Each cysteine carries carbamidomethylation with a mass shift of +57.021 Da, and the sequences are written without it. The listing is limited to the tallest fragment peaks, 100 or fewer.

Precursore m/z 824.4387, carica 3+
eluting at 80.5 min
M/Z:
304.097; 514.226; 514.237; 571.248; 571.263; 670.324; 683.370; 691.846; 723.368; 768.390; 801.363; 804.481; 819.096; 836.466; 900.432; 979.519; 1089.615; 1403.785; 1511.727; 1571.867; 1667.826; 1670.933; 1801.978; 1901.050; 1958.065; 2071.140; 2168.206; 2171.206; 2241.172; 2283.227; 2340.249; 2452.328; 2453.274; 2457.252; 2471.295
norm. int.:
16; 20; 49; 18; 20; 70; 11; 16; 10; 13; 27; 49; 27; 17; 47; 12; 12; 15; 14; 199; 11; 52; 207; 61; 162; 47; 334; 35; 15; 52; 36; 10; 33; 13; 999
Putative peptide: MGDPLGVMVPAKGEEGVSTLSGVIK
Posterior probability: 0.99
PTMs: none; Elemental formula: C107H183N27O35S2; Theoretical neutral mass: 2470.2811 Da; Explained intensity: 91%; Cleavages seen: 13 of 24; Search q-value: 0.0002; Precursor neutral mass: 2470.294 Da
Matched peaks: 804.48 y8 | 1089.62 y11 | 1403.79 y14 | 1571.87 y16 | 1670.93 y17 | 1801.98 y18 | 1901.05 y19 | 1958.07 y20 | 2071.14 y21 | 2168.21 y22 | 2283.23 y23 | 2340.25 y24 | 304.10 b3 | 514.24 b5 | 670.32 b7 | 801.36 b8 | 900.43 b9 | 691.85 b14^2+ | 1511.73 b15 | 1667.83 b17 | 2471.30 parent

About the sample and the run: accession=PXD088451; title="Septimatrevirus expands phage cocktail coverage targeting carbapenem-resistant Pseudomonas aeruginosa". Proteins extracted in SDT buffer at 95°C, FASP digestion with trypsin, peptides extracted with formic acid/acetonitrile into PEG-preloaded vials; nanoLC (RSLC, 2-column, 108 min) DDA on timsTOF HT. Cleavage enzyme: trypsin. MS used: timsTOF HT.